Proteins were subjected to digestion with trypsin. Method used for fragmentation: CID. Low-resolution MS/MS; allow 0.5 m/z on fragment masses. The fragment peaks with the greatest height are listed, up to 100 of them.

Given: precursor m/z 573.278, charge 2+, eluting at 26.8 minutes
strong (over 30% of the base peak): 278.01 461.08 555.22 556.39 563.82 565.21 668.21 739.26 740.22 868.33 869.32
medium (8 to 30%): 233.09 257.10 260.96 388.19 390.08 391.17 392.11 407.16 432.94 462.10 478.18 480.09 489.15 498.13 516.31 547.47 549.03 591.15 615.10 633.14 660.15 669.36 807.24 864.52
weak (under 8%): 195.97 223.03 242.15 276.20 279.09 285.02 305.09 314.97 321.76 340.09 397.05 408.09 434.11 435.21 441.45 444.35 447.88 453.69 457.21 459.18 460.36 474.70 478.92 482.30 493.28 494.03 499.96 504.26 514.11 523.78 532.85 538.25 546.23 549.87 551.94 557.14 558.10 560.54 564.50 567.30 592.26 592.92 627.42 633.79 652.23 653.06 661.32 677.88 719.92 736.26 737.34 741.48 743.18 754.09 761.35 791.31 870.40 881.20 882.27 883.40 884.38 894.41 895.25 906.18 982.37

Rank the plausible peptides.
YNEAIYSSAK, very high

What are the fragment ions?
260.96	b2-NH3
278.01	b2
305.09	y3
390.08	b3-NH3
392.11	y4
407.16	b3
408.09	b3 isotope
461.08	b4-NH3
478.18	b4
555.22	y5
563.82	precursor-H2O++
565.21	precursor-NH3++
591.15	b5
592.26	b5 isotope
668.21	y6
669.36	y6 isotope
736.26	b6-H2O
739.26	y7
868.33	y8
869.32	y8 isotope

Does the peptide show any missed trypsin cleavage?
No missed cleavages.